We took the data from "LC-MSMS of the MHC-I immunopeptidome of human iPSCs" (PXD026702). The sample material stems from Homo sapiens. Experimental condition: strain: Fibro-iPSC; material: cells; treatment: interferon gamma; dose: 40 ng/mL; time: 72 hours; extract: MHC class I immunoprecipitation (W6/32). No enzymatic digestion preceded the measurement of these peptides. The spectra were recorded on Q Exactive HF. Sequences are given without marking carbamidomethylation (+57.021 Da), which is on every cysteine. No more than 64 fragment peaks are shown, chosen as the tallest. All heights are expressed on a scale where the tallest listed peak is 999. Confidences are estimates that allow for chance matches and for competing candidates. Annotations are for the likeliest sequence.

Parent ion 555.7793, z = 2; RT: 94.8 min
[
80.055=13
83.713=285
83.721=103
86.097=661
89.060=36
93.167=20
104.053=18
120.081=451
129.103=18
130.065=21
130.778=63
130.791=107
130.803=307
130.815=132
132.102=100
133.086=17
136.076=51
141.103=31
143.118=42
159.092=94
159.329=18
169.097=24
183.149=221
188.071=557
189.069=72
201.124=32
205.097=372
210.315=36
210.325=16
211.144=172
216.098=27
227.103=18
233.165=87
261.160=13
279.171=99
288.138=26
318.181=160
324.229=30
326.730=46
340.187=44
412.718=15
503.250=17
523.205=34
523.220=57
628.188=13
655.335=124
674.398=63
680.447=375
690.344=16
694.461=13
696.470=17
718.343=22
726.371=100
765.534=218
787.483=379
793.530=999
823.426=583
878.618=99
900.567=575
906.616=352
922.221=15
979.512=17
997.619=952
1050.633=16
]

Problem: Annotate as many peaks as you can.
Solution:
104.053 immonium M
120.081 immonium F
159.092 immonium W
189.069 b_2
205.097 y_1
288.138 b_3
655.335 y_4
726.371 y_5
823.426 y_6
979.512 y_8

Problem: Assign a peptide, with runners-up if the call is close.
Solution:
1) MGVPAFFRW (99%)
Likely also present: LPLLRTVLW/2 at m/z 555.86, with b_2 211.144, y_2 318.181, b_3 324.229, y_5 674.398, b_6 694.461, y_6 787.483, b_7 793.530, y_7 900.567, b_8 906.616, y_8 997.619